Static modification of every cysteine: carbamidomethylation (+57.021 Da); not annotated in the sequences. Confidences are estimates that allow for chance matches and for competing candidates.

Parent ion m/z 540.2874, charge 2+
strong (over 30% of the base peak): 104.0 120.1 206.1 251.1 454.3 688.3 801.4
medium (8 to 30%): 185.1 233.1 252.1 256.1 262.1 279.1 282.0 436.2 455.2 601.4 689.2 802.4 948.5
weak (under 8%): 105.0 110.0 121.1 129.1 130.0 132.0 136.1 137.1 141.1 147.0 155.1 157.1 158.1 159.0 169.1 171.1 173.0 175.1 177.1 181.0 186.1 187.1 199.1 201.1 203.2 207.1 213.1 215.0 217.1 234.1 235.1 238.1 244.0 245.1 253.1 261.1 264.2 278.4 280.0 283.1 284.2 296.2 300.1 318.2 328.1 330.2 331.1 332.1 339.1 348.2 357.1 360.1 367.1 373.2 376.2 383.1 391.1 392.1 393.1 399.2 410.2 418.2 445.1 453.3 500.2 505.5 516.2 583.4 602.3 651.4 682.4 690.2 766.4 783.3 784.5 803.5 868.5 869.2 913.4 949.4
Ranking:
1. MFLSFPTTK(+8.01) (0.99)
Molecular formula: C45[13C]6H78N8[15N]2O13S | Theoretical neutral mass: 1078.5613 Da | Intensity explained: 55% | Precursor neutral mass: 1078.560 Da | Stretches of unproven order: none
Explained peaks:
ion	m/z
y1	155.1
y2	256.1
y3	357.1
y4	454.3
y5	601.4
y6	688.3
y7	801.4
y8	948.5
b2	279.1
b3	392.1
y1-H2O	137.1
y2-H2O	238.1
y3-H2O	339.1
y4-H2O	436.2
b2-H2O	261.1
b2-NH3	262.1
a2	251.1
imm F	120.1
y4 iso1	455.2
y5 iso1	602.3
y6 iso1	689.2
y7 iso1	802.4
y8 iso1	949.4

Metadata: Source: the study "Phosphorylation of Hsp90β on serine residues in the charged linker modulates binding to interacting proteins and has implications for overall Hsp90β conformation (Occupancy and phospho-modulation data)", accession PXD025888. The analysed material came from Homo sapiens. Which instrument? Orbitrap Fusion. MS2 resolution: low (0.5 m/z tolerance).